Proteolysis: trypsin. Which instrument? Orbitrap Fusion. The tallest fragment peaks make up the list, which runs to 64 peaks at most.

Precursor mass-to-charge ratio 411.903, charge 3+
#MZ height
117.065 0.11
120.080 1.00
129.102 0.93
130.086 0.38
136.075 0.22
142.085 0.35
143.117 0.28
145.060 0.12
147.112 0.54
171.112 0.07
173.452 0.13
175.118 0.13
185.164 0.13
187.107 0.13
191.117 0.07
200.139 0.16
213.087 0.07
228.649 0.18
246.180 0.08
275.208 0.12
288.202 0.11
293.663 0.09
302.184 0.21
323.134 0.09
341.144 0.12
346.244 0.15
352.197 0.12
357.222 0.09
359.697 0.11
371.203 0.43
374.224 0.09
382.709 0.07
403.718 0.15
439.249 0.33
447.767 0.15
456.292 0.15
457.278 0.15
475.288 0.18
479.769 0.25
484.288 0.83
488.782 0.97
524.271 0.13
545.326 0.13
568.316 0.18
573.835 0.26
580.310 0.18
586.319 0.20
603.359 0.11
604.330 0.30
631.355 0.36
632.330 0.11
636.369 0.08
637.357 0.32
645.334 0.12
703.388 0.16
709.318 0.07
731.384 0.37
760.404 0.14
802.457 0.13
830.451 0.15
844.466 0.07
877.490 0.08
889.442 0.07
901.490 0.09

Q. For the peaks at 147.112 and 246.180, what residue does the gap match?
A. Spacing 99.068 -> valine (V), residue mass 99.068.

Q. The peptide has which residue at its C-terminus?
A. Lysine (K)

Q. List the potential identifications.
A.
- SGIVTRPNYVK - 99%

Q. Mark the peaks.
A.
117.065	a(2)+
129.102	y(1)-H2O+
130.086	y(1)-NH3+
136.075	immonium Y
145.060	b(2)+
147.112	y(1)+
246.180	y(2)+
357.222	int(VTR)
439.249	y(7)++
488.782	y(8)++
545.326	y(9)++
573.835	y(10)++
877.490	y(7)+
Probably co-isolated: VRDLFEEAKK/3 at m/z 412.23, with y(2)+ 275.208, y(3)+ 346.244, b(3)+ 371.203, y(4)+ 475.288, b(4)+ 484.288, y(5)+ 604.330, b(5)+ 631.355, b(6)+ 760.404, b(7)+ 889.442